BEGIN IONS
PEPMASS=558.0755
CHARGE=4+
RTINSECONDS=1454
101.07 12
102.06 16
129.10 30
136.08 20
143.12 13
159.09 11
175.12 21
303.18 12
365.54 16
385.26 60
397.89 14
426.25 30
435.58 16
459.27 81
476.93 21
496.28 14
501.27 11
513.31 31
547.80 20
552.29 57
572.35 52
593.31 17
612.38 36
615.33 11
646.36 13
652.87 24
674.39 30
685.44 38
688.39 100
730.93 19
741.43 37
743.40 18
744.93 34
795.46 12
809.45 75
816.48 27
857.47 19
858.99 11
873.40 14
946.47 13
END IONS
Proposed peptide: RLQQHFRQPLAIEVQPLR
Probability correct: 0.99
Alternatives: -
Molecular formula: C100H165N33O25
Theoretical neutral mass: 2228.2654 Da
Mass error: +3.3 ppm
Share of listed intensity explained: 56%
Protein: Multifunctional fusion protein (msrB, B2UQK3)
Organism: Akkermansia muciniphila
Residues whose order the peaks leave open: R1-Q8, P16-L17
Annotated peaks: 101.07 imm(Q), 102.06 imm(E), 175.12 y1, 365.54 b8 3+, 385.26 y3, 397.89 b9 3+, 435.58 b10 3+, 459.27 b11 3+, 496.28 y4-NH3, 513.31 y4, 547.80 b8 2+, 612.38 y5, 652.87 b10 2+, 688.39 b11 2+, 741.43 y6, 744.93 b12 2+, 809.45 b13 2+, 858.99 b14 2+

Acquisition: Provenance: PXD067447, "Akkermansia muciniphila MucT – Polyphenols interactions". Organism(s): Akkermansia muciniphila ATCC BAA-835. Experimental condition: strain: MucT (ATCC BAA-835); material: cells; medium: basal medium; treatment: vehicle control; time: 12 h. Cleavage enzyme: trypsin. For these measurements the instrument was Orbitrap Exploris 480 and fragmentation was done by HCD.